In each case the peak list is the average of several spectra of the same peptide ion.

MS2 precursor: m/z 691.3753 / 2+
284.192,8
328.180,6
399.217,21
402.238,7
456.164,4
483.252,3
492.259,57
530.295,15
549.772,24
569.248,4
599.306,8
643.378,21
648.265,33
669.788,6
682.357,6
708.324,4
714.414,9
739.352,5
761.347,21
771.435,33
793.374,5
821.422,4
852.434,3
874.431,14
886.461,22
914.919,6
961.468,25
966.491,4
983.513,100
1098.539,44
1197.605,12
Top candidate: ALVDPDGALQQVR
Confidence: 99%
Backbone bonds with an ion: 9 of 12 | Source protein: Zeta-carotene desaturase, chloroplastic/chromoplastic (ZDS1, Q9ZTP4)
Fragment assignments: 284.19 = b(3); 328.18 = LVD internal; 399.22 = b(4); 402.24 = y(3); 483.25 = y(9)-18^2+; 492.26 = y(9)^2+; 530.30 = y(4); 549.77 = y(10)^2+; 599.31 = y(11)^2+; 643.38 = y(5); 682.36 = precursor-18^2+; 714.41 = y(6); 739.35 = b(8); 771.44 = y(7); 852.43 = b(9); 886.46 = y(8); 966.49 = y(9)-17; 983.51 = y(9); 1098.54 = y(10); 1197.61 = y(11)

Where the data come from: The sample material stems from Zea mays. Which fragmentation method? CID.